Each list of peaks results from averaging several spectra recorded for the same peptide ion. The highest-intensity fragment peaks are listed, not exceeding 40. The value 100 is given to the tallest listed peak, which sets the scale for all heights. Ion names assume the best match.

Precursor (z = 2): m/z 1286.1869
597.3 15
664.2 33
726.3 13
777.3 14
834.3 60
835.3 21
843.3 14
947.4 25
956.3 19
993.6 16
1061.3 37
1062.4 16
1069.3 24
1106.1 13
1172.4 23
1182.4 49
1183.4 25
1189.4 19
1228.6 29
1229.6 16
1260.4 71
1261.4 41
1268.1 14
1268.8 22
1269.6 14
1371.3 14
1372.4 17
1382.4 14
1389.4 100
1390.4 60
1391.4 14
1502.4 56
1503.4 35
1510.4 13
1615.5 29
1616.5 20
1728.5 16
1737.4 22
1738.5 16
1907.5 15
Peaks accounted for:
- 664.2: y7
- 777.3: y8 +L
- 834.3: y9 +G
- 947.4: y10 +L
- 1061.3: y11 +N
- 1189.4: y12 +Q
- 1260.4: y13 +A
- 1389.4: y14 +E
- 1502.4: y15 +I
- 1615.5: y16 +L
- 1728.5: y17 +L
- 993.6: y19^2+ +KE
- 1228.6: y23^2+
- 843.3: b7
- 956.3: b8 +L
- 1069.3: b9 +L
- 1182.4: b10 +I
- 1382.4: b12 +EA
- 1510.4: b13 +Q
- 1172.4: y12-17
- 1372.4: y14-17
- 835.3: y9 iso1
- 1062.4: y11 iso1
- 1183.4: b10 iso1
- 1261.4: y13 iso1
- 1390.4: y14 iso1
- 1503.4: y15 iso1
- 1616.5: y16 iso1
Candidate sequences:
1) DVELEKELLIEAQNLGLGAQFGGK (99%)
Modified residues: none
Intensity explained: 83%
Source protein: Fumarate hydratase class I, aerobic (fumA, P0AC33)
Stretches of unproven order: V2-E5, K6-E7, G18-K24

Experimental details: This one is from Escherichia coli. Fragmented using CID. MS2 resolution: low (0.5 m/z tolerance).